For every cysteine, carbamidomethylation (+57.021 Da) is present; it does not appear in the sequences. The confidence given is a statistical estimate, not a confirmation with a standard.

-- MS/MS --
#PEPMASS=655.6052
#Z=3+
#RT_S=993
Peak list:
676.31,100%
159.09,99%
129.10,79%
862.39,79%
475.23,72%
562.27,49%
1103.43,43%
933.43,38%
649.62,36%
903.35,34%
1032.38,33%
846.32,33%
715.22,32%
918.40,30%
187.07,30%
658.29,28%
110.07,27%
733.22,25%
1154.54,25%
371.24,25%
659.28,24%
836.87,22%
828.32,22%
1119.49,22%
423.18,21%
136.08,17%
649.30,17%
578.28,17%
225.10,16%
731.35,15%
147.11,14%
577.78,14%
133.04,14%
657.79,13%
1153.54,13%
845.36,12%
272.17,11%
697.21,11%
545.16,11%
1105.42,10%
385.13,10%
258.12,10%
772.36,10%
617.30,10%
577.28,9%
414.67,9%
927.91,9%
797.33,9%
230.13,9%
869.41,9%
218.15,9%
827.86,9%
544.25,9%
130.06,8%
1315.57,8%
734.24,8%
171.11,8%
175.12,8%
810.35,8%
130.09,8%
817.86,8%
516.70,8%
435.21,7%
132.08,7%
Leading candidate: SHCCSTLGEAWNSPCAK (confident, 99%)
Chemical formula: C79H121N25O28S3; Calculated monoisotopic mass: 1963.7975 Da; Error: -1.9 ppm; Matched intensity: 68%; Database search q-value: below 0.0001; Measured neutral mass: 1963.794 Da
Assigned peaks:
y1	147.11
y2	218.15
y4	475.23
y5	562.27
y6	676.31
y7	862.39
y8	933.43
y10	1119.49
b2	225.10
b3	385.13
b4	545.16
b7	846.32
b8	903.35
b9	1032.38
b9++	516.70
b10	1103.43
y1-H2O	129.10
y1-NH3	130.09
y5-H2O	544.25
y6-H2O	658.29
y6-NH3	659.28
y7-NH3	845.36
y7-NH3++	423.18
b6-H2O	715.22
b7-H2O	828.32
LG internal	171.11
GE internal	187.07
H immonium	110.07
C(cam) immonium	133.04
W immonium	159.09
Probable second peptide in the scan: KYEDICPSTHNMDVPR [z=3] - y1 175.12, y2 272.17, y3 371.24, y5 617.30, y6 731.35, y10 1153.54

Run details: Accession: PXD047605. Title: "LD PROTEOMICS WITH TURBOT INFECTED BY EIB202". Taxon: Scophthalmus maximus. Peptides were produced with trypsin as the protease. Instrument = Q Exactive HF; fragmentation = HCD.